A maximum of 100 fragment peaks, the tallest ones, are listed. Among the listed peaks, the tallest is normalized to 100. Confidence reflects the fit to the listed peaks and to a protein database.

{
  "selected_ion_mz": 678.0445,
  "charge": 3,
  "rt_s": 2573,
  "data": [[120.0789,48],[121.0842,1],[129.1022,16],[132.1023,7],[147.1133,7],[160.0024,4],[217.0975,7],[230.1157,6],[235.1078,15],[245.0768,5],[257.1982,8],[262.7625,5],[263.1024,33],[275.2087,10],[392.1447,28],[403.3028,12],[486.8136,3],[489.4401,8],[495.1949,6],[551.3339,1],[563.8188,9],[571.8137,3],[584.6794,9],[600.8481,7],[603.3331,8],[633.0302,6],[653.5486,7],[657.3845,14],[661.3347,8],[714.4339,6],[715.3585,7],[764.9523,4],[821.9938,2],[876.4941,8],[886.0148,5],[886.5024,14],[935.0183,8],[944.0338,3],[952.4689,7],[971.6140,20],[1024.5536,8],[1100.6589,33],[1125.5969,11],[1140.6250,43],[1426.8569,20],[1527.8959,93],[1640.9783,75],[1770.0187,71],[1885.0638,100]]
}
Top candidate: FDELTLLHLREFDKKK (0.99)
Modifications: none
Chemical formula: C94H150N24O26
Mass error: -1.8 ppm
Matched intensity: 67%
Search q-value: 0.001
Source protein: Heat shock protein 75 kDa, mitochondrial (TRAP1, Q12931)
Protein positions: 531-546
Species: Homo sapiens
Precursor neutral mass: 2031.112 Da
Assigned peaks: 147.11 -> y1 | 275.21 -> y2 | 403.30 -> y3 | 600.85 -> y9++ | 657.38 -> y10++ | 1426.86 -> y11 | 1527.90 -> y12 | 1640.98 -> y13 | 1770.02 -> y14 | 1885.06 -> y15 | 263.10 -> b2 | 392.14 -> b3 | 129.10 -> y1-H2O | 257.20 -> y2-H2O | 235.11 -> a2 | 245.08 -> int(DE) | 120.08 -> immonium F | 121.08 -> immonium F isotope

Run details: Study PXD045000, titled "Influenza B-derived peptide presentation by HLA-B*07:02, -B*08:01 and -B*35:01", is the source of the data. Taxonomy: Homo sapiens. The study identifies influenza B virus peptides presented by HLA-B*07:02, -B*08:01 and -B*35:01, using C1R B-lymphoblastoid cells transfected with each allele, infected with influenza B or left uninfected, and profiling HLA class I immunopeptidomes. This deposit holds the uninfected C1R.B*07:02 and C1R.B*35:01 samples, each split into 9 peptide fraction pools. No protease was used to prepare these peptides. MS/MS acquired on Q Exactive.